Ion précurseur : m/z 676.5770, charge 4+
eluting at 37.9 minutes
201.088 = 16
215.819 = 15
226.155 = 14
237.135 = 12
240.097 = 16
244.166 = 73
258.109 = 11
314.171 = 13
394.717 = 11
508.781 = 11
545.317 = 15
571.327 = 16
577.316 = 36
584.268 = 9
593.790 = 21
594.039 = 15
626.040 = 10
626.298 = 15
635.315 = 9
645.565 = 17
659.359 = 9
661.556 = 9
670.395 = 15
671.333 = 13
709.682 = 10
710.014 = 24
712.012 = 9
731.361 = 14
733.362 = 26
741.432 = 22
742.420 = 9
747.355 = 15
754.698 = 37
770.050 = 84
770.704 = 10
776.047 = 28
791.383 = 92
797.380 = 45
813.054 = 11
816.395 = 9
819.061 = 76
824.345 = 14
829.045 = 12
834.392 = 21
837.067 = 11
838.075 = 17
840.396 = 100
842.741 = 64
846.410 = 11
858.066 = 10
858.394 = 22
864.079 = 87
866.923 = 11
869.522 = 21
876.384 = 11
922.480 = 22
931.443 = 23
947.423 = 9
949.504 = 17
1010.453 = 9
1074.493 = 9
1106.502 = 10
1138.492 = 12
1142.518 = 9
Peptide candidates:
1. LAEQAERFDEM(+15.99)VDHM(+15.99)KAVAQQPK: secure, 99%
Modifications: oxidation on M11 and oxidation on M15
Elemental formula: C114H183N33O39S2
Theoretical neutral mass: 2702.2792 Da
Matched intensity: 35%
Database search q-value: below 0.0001
Protein's organism: Ectocarpus siliculosus
Neutral mass: 2702.279 Da
Order not fixed by the main ion series: A5-D13, A19-Q21, P22-K23
Ions assigned: {"y2-H2O": 226.155, "y2": 244.166, "b3": 314.171, "y9++": 508.781, "y10-CH4SO++": 545.317, "y5": 571.327, "y10++": 577.316, "y6": 670.395, "y7": 741.432, "y19+++": 754.698, "y20+++": 797.380, "y21+++": 840.396, "y22+++": 864.079, "y8": 869.522}

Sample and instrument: Organism(s): Ectocarpus siliculosus. Sample conditions: strain: Ec32; material: histones from isolated nuclei; extract: acid-extracted histones, SDS-PAGE gel band, protease digest. Enzyme: trypsin. Instrument used: Q Exactive HF-X. Fragmentation used: HCD.